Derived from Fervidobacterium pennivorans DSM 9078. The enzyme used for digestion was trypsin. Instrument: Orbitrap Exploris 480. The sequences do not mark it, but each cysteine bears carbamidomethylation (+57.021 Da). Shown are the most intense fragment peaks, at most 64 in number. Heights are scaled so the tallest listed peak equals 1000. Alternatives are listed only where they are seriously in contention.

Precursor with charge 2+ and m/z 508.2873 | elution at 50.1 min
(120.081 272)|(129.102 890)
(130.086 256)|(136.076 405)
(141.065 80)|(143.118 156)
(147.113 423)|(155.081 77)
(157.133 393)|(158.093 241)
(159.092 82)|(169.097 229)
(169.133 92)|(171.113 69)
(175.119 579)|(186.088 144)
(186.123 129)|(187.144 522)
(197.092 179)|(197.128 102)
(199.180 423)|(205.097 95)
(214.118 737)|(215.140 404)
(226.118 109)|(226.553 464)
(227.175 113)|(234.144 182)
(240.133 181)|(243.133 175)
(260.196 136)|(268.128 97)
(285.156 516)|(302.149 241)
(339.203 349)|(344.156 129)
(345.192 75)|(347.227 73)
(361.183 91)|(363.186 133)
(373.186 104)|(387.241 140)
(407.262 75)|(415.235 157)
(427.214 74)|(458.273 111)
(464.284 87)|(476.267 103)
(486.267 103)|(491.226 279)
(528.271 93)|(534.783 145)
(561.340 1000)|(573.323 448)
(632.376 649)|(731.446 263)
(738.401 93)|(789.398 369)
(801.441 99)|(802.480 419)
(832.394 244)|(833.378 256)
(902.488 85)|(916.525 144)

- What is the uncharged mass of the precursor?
  Subtract 1.00728 from the m/z and multiply the result by 2: 1014.560 Da.

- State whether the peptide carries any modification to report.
  Negative.

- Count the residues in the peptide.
  9 residues.

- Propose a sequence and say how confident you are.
  LLTDPITDK
Probability: 99%

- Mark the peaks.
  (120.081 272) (?)|(129.102 890) (y1-H2O+)
(130.086 256) (y1-NH3+)|(136.076 405) (?)
(141.065 80) (?)|(143.118 156) (?)
(147.113 423) (y1+)|(155.081 77) (?)
(157.133 393) (?)|(158.093 241) (?)
(159.092 82) (?)|(169.097 229) (?)
(169.133 92) (?)|(171.113 69) (?)
(175.119 579) (?)|(186.088 144) (?)
(186.123 129) (?)|(187.144 522) (?)
(197.092 179) (?)|(197.128 102) (?)
(199.180 423) (a2+)|(205.097 95) (?)
(214.118 737) (?)|(215.140 404) (?)
(226.118 109) (?)|(226.553 464) (?)
(227.175 113) (b2+)|(234.144 182) (?)
(240.133 181) (?)|(243.133 175) (?)
(260.196 136) (?)|(268.128 97) (?)
(285.156 516) (?)|(302.149 241) (?)
(339.203 349) (?)|(344.156 129) (?)
(345.192 75) (?)|(347.227 73) (?)
(361.183 91) (?)|(363.186 133) (y3+)
(373.186 104) (?)|(387.241 140) (?)
(407.262 75) (?)|(415.235 157) (?)
(427.214 74) (?)|(458.273 111) (?)
(464.284 87) (?)|(476.267 103) (y4+)
(486.267 103) (?)|(491.226 279) (?)
(528.271 93) (?)|(534.783 145) (?)
(561.340 1000) (?)|(573.323 448) (y5+)
(632.376 649) (?)|(731.446 263) (?)
(738.401 93) (?)|(789.398 369) (y7+)
(801.441 99) (?)|(802.480 419) (?)
(832.394 244) (?)|(833.378 256) (?)
(902.488 85) (y8+)|(916.525 144) (?)

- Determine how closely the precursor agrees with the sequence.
  The deviation from the calculated m/z of 508.2871 is +0.3 ppm.

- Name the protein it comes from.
  NADH:ubiquinone oxidoreductase, NADH-binding (51 kD) subunit (Ferpe_0861, H9UBT2), residues 130 to 138.

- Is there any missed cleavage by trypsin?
  The peptide contains none.